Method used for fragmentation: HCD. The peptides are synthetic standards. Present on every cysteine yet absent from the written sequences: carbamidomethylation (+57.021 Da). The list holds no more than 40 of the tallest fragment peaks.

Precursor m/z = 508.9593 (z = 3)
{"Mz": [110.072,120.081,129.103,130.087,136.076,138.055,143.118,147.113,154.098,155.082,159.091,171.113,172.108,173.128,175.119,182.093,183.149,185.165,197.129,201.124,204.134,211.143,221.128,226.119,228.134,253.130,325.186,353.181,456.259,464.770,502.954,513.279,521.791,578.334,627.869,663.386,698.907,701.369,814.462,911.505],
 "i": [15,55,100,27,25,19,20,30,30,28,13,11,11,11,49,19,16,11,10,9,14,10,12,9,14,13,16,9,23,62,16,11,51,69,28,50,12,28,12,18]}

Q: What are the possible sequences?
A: QAAVLNPLGSRSGVR (confidence 0.99)

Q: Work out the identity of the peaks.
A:
mz,ion
175.119,y1
464.770,y9 2+
521.791,y10 2+
578.334,y11 2+
627.869,y12 2+
663.386,y13 2+
698.907,y14 2+
701.369,y7-NH3
911.505,y9-NH3
456.259,y9-NH3 2+
513.279,y10-NH3 2+
182.093,b2-H2O
253.130,b3-H2O
353.181,b4-NH3
172.108,a2
502.954,prec-H2O 3+
143.118,int(AV-CO)
171.113,int(AV)
183.149,int(PL-CO)
211.143,int(PL)
228.134,int(LN)
325.186,int(LNP)